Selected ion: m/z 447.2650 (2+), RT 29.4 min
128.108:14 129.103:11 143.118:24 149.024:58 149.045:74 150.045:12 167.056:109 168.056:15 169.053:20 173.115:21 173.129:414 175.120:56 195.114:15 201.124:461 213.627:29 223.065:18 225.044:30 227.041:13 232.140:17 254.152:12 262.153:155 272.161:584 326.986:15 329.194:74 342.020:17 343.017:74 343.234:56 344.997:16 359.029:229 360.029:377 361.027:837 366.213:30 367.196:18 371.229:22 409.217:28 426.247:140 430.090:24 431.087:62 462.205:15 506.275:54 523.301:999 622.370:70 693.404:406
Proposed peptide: TVAVPPPGR, probability 99%
Precursor mass error: +2.7 ppm; Intensity explained: 63%; Bond coverage: 7 of 8; Source protein: DDB1- and CUL4-associated factor 15 (DCAF15, Q66K64); Location: 184-192; Neutral mass: 892.515 Da; Residues whose order the peaks leave open: T1-V2
Peak annotations: 175.120 y1, 232.140 y2, 329.194 y3, 426.247 y4, 213.627 y4++, 523.301 y5, 262.153 y5++, 622.370 y6, 693.404 y7, 201.124 b2, 272.161 b3, 371.229 b4, 409.217 y4-NH3, 506.275 y5-NH3, 254.152 b3-H2O, 173.129 a2, 343.234 a4, 195.114 int PP

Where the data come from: Origin (species): Homo sapiens. Dissociation method: HCD.